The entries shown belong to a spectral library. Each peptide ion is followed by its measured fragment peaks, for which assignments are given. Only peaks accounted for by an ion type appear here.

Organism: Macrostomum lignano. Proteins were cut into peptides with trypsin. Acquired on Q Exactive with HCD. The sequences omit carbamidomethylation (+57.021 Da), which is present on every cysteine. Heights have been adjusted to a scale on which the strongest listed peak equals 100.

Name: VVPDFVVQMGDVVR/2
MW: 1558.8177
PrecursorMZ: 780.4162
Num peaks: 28
120.081 26 immonium F
171.149 52 a2
175.119 22 y1
185.092 27 int. PD-CO
199.144 14 b2
213.087 99 int. PD
219.149 13 int. FV-CO
228.134 6 int. VQ
247.144 6 int. FV
274.187 7 y2
312.155 5 int. VPD
346.211 4 int. FVV
360.156 100 int. PDF
362.171 4 int. DFV
373.256 27 y3
459.224 33 int. VPDF
530.298 10 a5
545.305 21 y5
558.293 11 b5
676.346 24 y6
786.391 5 y7-H2O
787.381 7 y7-NH3
804.404 35 y7
903.472 54 y8
1002.540 18 y9
1149.603 12 y10
1264.642 8 y11
1361.693 10 y12
Est. probability: 0.99

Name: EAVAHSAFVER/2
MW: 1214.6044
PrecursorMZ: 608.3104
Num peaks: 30
102.055 9 a1
110.072 75 immonium H
143.118 7 int. AV-CO
158.092 6 y1-NH3
171.113 6 int. AV
173.092 27 a2
175.119 49 y1
181.108 11 int. AH-CO
183.077 18 b2-H2O
201.087 72 b2
209.104 25 int. AH
225.098 10 int. HS
282.145 19 b3-H2O
296.136 7 int. AHS
300.155 27 b3
304.162 6 y2
403.230 6 y3
414.212 23 y7-H2O^2+
423.217 45 y7^2+
449.730 13 y8-H2O^2+
458.736 21 y8^2+
508.266 8 y9^2+
543.789 6 y10^2+
550.300 13 y4
599.305 25 precursor-H2O^2+
621.337 30 y5
708.368 100 y6
845.427 55 y7
916.464 42 y8
1015.535 8 y9
Est. probability: 0.99

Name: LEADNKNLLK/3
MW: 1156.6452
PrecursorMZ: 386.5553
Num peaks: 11
102.056 40 immonium E
129.103 100 y1-H2O
130.087 73 y1-NH3
147.113 65 y1
215.140 56 a2
243.134 20 b2
260.197 14 y2
365.234 14 y6^2+
487.323 14 y4
513.778 7 y9-H2O^2+
615.416 9 y5
Est. probability: 0.99